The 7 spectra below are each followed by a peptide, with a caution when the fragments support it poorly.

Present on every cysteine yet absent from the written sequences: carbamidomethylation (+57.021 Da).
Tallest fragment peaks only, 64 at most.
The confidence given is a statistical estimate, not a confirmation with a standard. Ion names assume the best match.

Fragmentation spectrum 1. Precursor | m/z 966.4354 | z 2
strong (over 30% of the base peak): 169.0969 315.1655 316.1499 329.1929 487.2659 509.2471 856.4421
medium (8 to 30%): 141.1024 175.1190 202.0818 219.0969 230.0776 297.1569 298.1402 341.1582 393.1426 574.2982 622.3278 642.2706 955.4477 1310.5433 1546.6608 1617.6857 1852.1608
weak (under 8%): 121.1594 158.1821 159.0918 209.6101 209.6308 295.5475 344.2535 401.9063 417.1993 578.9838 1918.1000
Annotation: 175.1190 -> y(1); 509.2471 -> y(4); 622.3278 -> y(5); 856.4421 -> y(7); 1546.6608 -> y(13); 1617.6857 -> y(14); 202.0818 -> b(2); 315.1655 -> b(3); 1310.5433 -> b(12); 297.1569 -> b(3)-H2O; 298.1402 -> b(3)-NH3
Peptide: NSIASCADEQPHIGNYR
Match probability: 0.90

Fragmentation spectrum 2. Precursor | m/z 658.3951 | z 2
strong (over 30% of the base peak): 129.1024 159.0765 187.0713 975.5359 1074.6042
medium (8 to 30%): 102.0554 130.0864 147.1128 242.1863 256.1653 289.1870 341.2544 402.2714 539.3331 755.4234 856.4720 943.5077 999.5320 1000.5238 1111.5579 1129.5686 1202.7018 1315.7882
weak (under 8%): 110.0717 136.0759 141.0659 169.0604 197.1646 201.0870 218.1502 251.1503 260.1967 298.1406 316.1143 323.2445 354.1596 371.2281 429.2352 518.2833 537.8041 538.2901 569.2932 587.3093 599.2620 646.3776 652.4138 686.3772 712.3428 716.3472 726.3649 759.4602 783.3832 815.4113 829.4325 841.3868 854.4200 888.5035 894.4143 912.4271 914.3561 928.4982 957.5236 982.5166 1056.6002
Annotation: 147.1128 -> y(1); 260.1967 -> y(2); 518.2833 -> y(4); 646.3776 -> y(5); 759.4602 -> y(6); 888.5035 -> y(7); 975.5359 -> y(8); 1074.6042 -> y(9); 537.8041 -> y(9)(2+); 1202.7018 -> y(10); 242.1863 -> b(2); 341.2544 -> b(3); 1056.6002 -> b(9); 129.1024 -> y(1)-H2O; 130.0864 -> y(1)-NH3; 371.2281 -> y(3)-H2O; 957.5236 -> y(8)-H2O; 323.2445 -> b(3)-H2O; 1315.7882 -> precursor; 429.2352 -> VSEL internal; 102.0554 -> immonium E
Peptide: LKVSELKEELK
Match probability: 0.99

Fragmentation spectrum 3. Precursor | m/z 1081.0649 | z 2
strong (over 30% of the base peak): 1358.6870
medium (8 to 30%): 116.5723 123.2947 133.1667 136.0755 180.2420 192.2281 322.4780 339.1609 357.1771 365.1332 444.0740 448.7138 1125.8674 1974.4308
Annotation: 1358.6870 -> y(12); 357.1771 -> b(3); 339.1609 -> b(3)-H2O; 136.0755 -> immonium Y
Peptide: QLDYLGIPLFYGSGLTEFK
Match probability: 0.60

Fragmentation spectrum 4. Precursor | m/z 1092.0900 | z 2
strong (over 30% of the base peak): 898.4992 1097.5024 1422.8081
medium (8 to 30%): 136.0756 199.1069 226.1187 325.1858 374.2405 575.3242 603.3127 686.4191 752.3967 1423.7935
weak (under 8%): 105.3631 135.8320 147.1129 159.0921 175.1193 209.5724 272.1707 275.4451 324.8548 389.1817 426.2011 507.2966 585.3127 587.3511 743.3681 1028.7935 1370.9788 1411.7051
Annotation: 147.1129 -> y(1); 374.2405 -> y(3); 587.3511 -> y(5); 686.4191 -> y(6); 898.4992 -> y(8); 199.1069 -> b(2); 603.3127 -> b(6); 743.3681 -> b(8)-H2O; 226.1187 -> PQ internal; 325.1858 -> PQV internal; 389.1817 -> PSFG internal; 426.2011 -> PDVN internal
Peptide: TPSFGISAPQVSIPDVNVNLK
Match probability: 0.90

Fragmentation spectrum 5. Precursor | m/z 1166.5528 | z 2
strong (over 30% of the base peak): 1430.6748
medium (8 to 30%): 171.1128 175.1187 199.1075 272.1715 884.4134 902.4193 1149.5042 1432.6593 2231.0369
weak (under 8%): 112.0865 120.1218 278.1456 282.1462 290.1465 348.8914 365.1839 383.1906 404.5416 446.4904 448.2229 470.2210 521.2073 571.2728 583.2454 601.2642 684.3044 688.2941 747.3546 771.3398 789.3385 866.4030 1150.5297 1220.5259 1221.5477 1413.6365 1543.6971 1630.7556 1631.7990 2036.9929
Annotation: 175.1187 -> y(1); 290.1465 -> y(2); 747.3546 -> y(6); 1149.5042 -> y(10); 1220.5259 -> y(11); 1430.6748 -> y(13); 2231.0369 -> y(21); 199.1075 -> b(2); 383.1906 -> b(4); 571.2728 -> b(6); 789.3385 -> b(8); 902.4193 -> b(9); 1413.6365 -> y(13)-NH3; 278.1456 -> b(3)-H2O; 365.1839 -> b(4)-H2O; 684.3044 -> b(7)-H2O; 771.3398 -> b(8)-H2O; 884.4134 -> b(9)-H2O; 171.1128 -> a(2); 282.1462 -> PPS internal; 470.2210 -> PPSTS internal; 601.2642 -> PPSTSM internal; 112.0865 -> immonium R-NH3
Peptide: TPPSTSMSIPIAGESESLQEDR
Match probability: 0.99

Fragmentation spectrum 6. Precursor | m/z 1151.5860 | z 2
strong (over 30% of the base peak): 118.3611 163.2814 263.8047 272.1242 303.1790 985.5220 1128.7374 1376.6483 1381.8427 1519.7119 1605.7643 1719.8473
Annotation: 303.1790 -> y(2); 1605.7643 -> y(14); 272.1242 -> b(3)
Peptide: AEALAQISAAFEDLEQALQQR
Match probability: 0.60

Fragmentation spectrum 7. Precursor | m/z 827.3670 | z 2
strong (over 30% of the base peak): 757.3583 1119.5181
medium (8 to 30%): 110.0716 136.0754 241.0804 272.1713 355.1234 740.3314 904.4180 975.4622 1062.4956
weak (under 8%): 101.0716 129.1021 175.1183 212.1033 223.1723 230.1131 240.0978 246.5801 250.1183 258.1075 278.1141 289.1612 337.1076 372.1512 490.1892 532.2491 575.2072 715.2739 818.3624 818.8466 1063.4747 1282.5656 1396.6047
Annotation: 175.1183 -> y(1); 289.1612 -> y(2); 532.2491 -> y(5); 757.3583 -> y(7); 904.4180 -> y(8); 975.4622 -> y(9); 1062.4956 -> y(10); 1119.5181 -> y(11); 1282.5656 -> y(12); 258.1075 -> b(2); 372.1512 -> b(3); 740.3314 -> y(7)-NH3; 240.0978 -> b(2)-H2O; 241.0804 -> b(2)-NH3; 355.1234 -> b(3)-NH3; 575.2072 -> b(5)-NH3; 101.0716 -> a(1); 230.1131 -> a(2); 818.3624 -> precursor-H2O(2+); 818.8466 -> precursor-NH3(2+); 250.1183 -> NY-CO internal; 278.1141 -> NY internal; 136.0754 -> immonium Y
Peptide: QENYGSAFPQGGENR
Match probability: 0.99

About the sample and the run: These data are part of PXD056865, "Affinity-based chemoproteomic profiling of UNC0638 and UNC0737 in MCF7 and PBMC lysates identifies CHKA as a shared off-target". Sample organism: Homo sapiens. For digestion, trypsin was used. For these measurements the instrument was Q Exactive. Fragment peaks have been charge-reduced to 1+ wherever their charge could be determined.